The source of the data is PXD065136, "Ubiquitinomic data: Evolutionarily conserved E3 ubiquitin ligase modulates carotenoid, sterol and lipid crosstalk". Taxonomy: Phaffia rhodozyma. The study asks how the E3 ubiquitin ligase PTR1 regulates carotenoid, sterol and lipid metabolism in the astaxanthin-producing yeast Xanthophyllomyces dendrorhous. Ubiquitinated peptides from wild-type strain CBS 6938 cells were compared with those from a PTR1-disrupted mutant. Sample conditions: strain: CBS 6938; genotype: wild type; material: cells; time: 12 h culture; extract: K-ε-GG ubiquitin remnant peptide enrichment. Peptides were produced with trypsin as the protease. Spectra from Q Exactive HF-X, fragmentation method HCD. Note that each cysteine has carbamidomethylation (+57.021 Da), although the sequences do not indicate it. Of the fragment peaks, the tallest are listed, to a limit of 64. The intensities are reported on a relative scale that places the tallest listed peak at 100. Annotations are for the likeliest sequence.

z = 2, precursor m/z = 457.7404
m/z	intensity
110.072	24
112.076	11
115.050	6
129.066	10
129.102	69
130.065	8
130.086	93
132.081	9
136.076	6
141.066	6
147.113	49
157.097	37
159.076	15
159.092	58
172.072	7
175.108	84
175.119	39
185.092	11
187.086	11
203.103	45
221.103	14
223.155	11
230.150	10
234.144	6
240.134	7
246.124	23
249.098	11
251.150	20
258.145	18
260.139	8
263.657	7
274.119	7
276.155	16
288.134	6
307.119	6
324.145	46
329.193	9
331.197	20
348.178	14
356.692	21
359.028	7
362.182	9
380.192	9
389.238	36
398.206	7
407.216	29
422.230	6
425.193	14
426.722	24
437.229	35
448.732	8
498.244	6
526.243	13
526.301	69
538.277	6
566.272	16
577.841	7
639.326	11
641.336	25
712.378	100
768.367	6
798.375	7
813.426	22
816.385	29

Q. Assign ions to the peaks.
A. 110.072 -> immonium H; 129.102 -> y1-H2O; 130.086 -> y1-NH3; 147.113 -> y1; 159.092 -> immonium W; 175.108 -> a2; 185.092 -> b2-H2O; 203.103 -> b2; 223.155 -> internal HI-CO; 251.150 -> internal HI; 258.145 -> y2-H2O; 260.139 -> internal TW-CO; 276.155 -> y2; 288.134 -> internal TW; 324.145 -> internal WH; 348.178 -> y5-NH3++; 356.692 -> y5++; 362.182 -> internal HIE-H2O; 380.192 -> internal HIE; 389.238 -> y3; 407.216 -> y6++; 425.193 -> internal TWH; 437.229 -> internal WHI; 448.732 -> parent-H2O++; 498.244 -> a4; 526.243 -> b4; 526.301 -> y4; 538.277 -> internal TWHI; 566.272 -> internal WHIE; 639.326 -> b5; 712.378 -> y5; 768.367 -> b6; 813.426 -> y6

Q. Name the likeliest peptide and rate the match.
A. TTWHIEK (confidence 99%)

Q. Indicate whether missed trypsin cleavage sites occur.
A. No.